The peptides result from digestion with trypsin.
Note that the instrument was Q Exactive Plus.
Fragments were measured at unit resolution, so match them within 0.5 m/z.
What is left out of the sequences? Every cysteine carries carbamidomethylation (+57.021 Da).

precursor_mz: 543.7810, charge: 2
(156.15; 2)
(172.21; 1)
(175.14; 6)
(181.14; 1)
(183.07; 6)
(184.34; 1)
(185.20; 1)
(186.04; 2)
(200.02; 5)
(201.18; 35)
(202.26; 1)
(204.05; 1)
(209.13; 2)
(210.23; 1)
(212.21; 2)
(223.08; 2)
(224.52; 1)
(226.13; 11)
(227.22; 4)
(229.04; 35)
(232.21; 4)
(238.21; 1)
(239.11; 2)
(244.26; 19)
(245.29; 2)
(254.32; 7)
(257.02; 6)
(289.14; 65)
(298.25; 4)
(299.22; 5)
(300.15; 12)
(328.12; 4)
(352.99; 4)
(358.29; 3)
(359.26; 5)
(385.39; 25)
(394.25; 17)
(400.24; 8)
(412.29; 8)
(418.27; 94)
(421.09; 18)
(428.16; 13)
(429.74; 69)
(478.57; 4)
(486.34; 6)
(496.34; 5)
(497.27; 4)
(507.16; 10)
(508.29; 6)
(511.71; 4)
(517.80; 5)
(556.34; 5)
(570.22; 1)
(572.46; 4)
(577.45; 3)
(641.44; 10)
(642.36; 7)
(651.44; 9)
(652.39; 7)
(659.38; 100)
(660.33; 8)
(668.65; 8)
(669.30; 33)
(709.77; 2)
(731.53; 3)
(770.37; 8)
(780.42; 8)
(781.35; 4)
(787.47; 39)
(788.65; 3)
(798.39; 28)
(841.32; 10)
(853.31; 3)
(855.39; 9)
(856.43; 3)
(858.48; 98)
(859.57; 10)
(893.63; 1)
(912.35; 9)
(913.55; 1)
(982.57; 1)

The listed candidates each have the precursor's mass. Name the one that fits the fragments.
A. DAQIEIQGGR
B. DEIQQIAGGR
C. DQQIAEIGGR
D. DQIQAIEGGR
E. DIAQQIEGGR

(E)
Matching the b and y ions to the spectrum gives 9 for A, 9 for B, 10 for C, 11 for D and 18 for E.

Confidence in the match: 0.99
Fragment ions: y1 175.14, a2 201.18, b2 229.04, y2 232.21, y3 289.14, b3 300.15, y7-H2O(2+) 385.39, y7(2+) 394.25, a4 400.24, y4 418.27, b4 428.16, y8(2+) 429.74, y9(2+) 486.34, b5 556.34, y6 659.38, y6 M+1 660.33, b6 669.30, y7-NH3 or a7 770.37, b7-H2O 780.42, y7 787.47, y7 M+1 788.65, b7 798.39, y8-NH3 841.32, b8 855.39, b8 M+1 856.43, y8 858.48, y8 M+1 859.57, b9 912.35, b9 M+1 913.55